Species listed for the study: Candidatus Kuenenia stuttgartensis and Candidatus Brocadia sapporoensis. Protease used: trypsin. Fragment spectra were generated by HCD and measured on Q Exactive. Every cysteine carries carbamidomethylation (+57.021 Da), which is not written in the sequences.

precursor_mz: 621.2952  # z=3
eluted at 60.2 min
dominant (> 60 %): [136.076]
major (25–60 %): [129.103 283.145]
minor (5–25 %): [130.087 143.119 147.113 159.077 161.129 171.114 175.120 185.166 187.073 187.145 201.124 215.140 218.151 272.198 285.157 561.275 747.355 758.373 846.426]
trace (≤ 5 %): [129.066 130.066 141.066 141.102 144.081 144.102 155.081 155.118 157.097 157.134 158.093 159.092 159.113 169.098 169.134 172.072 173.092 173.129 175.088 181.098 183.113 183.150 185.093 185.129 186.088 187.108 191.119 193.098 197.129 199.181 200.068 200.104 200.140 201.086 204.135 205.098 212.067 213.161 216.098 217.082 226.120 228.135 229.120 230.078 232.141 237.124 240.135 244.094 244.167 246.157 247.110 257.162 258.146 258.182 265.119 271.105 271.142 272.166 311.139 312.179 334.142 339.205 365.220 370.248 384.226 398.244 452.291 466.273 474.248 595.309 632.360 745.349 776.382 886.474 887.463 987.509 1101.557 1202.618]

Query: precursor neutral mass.
In daltons, 1860.864, from (m/z − 1.00728) × 3.

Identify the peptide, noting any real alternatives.
YFGEYTNTKYETFAK
Est. probability: 99%

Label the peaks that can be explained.
| m/z | ion |
|---|---|
| 147.113 | y1 |
| 218.151 | y2 |
| 365.220 | y3 |
| 183.113 | y3²⁺ |
| 466.273 | y4 |
| 595.309 | y5 |
| 758.373 | y6 |
| 886.474 | y7 |
| 987.509 | y8 |
| 1101.557 | y9 |
| 1202.618 | y10 |
| 776.382 | y13²⁺ |
| 311.139 | b2 |
| 129.103 | y1-H2O |
| 130.087 | y1-NH3 |
| 200.140 | y2-H2O |
| 201.124 | y2-NH3 |
| 283.145 | a2 |
| 334.142 | FGE internal |
| 136.076 | Imm-Y |

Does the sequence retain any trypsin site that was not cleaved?
1 altogether: after K9.